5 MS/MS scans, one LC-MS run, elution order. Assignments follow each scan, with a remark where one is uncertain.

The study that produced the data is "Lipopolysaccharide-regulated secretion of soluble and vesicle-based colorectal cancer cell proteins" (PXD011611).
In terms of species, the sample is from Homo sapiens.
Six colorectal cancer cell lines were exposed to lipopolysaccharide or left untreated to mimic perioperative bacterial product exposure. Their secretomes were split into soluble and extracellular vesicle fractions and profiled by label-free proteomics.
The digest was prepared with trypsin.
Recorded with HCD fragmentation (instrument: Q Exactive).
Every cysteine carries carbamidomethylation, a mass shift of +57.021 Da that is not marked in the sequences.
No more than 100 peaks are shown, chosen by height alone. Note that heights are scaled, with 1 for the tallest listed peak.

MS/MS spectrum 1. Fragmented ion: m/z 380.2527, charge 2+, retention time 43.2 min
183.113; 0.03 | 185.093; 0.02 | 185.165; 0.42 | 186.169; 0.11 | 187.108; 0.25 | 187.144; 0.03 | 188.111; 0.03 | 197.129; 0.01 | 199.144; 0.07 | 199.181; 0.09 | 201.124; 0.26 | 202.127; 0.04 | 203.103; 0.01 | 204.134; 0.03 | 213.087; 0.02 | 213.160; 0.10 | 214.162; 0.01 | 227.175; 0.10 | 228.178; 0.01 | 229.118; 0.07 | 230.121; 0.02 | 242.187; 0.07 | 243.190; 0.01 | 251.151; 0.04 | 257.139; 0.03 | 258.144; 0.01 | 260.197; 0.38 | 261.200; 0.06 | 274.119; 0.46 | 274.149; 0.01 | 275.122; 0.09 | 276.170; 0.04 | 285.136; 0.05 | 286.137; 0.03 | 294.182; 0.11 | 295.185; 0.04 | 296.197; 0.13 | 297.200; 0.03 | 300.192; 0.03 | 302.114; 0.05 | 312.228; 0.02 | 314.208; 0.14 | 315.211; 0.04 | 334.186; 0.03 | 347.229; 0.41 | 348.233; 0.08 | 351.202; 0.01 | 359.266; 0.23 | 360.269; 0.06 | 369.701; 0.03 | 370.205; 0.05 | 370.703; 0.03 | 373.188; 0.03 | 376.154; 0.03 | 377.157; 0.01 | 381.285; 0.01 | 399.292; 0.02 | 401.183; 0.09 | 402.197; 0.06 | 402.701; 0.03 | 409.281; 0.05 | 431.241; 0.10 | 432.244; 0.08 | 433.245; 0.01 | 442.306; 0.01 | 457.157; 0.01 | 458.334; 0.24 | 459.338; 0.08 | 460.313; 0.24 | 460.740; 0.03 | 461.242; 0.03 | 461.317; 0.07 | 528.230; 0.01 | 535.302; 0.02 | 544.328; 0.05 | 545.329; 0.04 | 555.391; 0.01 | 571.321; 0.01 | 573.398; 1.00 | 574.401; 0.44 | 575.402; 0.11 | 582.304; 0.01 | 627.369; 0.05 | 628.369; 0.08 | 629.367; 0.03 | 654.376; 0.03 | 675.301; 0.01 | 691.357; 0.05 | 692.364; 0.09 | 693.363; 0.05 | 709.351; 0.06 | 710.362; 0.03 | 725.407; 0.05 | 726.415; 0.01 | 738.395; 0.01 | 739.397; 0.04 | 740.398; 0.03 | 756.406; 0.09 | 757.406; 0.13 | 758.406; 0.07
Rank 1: SVLISLK
Estimated probability: 65%
Peak labels:
y2+ 260.197
y3+ 347.229
y4+ 460.313
y5+ 573.398
b2+ 187.108
b3+ 300.192
y2-H2O+ 242.187
y4-H2O+ 442.306
y5-H2O+ 555.391
int. LIS-H2O 296.197
int. LIS 314.208
b2+ 13C 188.111
y2-H2O+ 13C 243.190
y2+ 13C 261.200
int. LIS-H2O 13C 297.200
int. LIS 13C 315.211
y3+ 13C 348.233
y4+ 13C 461.317
y5+ 13C 574.401
y5+ 13C2 575.402

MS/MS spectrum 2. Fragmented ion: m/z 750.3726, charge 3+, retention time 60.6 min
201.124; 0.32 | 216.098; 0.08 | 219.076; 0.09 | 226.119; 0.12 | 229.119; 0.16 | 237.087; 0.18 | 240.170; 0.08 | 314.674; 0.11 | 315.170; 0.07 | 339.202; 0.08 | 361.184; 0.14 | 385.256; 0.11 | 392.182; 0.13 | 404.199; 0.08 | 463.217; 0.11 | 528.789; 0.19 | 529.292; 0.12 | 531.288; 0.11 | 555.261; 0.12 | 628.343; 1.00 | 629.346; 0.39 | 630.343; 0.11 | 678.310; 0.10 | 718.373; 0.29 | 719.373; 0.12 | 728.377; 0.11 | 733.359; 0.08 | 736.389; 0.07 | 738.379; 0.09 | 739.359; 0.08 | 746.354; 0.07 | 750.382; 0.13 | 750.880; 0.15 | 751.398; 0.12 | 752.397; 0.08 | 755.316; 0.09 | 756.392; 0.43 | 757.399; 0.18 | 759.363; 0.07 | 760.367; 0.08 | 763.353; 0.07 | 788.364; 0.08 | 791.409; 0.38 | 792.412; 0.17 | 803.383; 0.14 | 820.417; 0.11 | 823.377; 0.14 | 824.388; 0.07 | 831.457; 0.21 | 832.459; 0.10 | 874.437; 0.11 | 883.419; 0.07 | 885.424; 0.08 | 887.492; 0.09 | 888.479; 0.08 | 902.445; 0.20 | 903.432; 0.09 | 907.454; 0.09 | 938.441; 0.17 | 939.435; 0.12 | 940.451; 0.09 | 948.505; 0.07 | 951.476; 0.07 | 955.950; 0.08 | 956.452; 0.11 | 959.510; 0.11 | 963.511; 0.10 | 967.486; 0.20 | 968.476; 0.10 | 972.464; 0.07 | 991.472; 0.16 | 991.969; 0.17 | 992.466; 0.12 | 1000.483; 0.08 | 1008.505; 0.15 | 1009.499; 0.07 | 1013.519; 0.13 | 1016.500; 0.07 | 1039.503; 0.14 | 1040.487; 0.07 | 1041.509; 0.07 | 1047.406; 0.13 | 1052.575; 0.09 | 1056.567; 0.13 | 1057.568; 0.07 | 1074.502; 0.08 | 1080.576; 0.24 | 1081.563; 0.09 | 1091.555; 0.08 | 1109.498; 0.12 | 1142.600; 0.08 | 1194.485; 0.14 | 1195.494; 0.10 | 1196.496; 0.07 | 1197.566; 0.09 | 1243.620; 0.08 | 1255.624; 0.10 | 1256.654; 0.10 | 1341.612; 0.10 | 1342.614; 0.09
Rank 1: unassigned

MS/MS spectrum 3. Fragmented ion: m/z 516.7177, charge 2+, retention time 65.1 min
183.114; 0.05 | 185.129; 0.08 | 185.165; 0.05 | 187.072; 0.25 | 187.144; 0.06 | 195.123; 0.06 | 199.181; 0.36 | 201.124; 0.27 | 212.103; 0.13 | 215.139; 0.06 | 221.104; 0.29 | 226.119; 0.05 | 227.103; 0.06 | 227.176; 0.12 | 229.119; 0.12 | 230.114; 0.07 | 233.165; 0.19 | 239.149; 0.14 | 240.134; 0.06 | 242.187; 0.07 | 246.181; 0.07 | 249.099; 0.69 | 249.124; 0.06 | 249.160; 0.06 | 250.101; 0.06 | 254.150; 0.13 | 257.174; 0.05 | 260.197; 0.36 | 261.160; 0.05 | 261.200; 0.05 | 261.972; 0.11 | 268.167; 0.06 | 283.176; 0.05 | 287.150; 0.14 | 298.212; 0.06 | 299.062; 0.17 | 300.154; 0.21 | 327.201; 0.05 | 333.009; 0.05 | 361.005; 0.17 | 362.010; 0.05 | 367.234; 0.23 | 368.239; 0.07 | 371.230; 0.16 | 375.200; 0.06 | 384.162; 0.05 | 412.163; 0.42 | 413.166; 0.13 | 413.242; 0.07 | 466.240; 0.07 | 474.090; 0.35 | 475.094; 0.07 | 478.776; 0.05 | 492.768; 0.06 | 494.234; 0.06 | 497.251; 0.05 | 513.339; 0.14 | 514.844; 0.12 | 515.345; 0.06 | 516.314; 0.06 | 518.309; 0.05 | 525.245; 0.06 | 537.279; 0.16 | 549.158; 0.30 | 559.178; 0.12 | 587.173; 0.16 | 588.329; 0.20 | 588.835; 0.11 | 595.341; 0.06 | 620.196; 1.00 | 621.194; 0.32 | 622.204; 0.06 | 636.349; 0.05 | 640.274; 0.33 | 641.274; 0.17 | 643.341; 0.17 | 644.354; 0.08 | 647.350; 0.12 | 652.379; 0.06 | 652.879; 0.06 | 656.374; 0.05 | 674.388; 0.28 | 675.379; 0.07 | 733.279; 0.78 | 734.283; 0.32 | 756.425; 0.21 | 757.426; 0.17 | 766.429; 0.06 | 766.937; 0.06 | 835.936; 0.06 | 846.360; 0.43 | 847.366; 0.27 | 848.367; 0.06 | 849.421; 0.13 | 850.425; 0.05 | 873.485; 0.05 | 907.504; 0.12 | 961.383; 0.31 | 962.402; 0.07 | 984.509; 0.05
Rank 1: not identified

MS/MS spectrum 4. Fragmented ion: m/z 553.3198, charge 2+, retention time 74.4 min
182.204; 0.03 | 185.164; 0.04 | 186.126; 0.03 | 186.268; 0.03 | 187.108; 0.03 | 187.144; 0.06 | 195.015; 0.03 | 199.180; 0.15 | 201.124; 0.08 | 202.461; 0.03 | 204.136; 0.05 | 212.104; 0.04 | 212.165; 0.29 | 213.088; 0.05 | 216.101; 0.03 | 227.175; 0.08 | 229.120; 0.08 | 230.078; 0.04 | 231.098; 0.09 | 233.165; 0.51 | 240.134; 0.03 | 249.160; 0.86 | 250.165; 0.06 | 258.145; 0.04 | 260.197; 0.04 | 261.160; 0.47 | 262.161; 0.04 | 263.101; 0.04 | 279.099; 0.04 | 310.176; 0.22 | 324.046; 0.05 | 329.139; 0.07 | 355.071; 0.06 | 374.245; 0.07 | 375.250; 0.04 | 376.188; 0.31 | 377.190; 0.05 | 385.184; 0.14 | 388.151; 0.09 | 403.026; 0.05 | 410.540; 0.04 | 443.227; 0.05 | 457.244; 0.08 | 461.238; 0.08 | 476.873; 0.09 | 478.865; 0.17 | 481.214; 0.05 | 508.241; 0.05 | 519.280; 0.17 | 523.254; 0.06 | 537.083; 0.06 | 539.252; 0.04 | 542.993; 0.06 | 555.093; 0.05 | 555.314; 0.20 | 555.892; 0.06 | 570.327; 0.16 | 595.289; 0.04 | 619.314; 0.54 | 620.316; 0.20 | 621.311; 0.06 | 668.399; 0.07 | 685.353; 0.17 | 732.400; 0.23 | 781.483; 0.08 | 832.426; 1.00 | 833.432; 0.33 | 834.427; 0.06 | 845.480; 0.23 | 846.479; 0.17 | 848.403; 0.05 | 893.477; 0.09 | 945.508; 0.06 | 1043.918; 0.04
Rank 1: none found

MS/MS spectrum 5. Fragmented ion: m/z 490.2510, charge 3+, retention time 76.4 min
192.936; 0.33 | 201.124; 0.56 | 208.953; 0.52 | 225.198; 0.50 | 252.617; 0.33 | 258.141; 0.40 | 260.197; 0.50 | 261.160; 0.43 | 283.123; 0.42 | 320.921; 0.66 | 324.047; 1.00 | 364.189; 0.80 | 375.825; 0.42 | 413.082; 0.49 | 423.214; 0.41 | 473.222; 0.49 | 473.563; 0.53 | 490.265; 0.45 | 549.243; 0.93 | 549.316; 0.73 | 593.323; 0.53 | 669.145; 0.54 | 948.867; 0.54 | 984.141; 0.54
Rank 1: not identified